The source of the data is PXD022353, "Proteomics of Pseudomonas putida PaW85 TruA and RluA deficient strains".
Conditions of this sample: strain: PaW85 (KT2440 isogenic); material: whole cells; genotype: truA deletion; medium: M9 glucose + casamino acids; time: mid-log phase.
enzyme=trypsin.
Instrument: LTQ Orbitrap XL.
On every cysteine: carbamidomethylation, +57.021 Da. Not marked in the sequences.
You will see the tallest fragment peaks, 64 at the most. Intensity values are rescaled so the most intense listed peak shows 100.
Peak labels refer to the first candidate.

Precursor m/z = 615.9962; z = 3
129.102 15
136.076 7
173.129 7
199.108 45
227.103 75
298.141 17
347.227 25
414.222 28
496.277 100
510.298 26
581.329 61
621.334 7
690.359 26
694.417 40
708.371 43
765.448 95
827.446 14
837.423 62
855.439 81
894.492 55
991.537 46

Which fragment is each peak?
347.227 is y3 +SLK, 510.298 is y4 +Y, 581.329 is y5 +A, 694.417 is y6 +L, 765.448 is y7 +A, 894.492 is y8 +E, 991.537 is y9 +P, 496.277 is y9^2+, 621.334 is b6, 708.371 is b7 +S, 855.439 is b8 +F, 129.102 is y1-H2O, 690.359 is b7-H2O, 837.423 is b8-H2O, 827.446 is a8, 199.108 is internal-PE-CO, 227.103 is internal-PE, 298.141 is internal-PEA, 136.076 is Imm-Y

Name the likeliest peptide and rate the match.
VVLHGDSFPEALAYSLK
Conf.: 99%

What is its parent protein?
L-threonine dehydratase (ilvA-II, Q88CN1), residues 117 to 133.

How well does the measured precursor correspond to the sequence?
We calculate m/z 615.9964, so the error is -0.3 ppm.

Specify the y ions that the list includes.
y3, y4, y5, y6, y7, y8 and y9.

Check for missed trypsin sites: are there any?
It has none.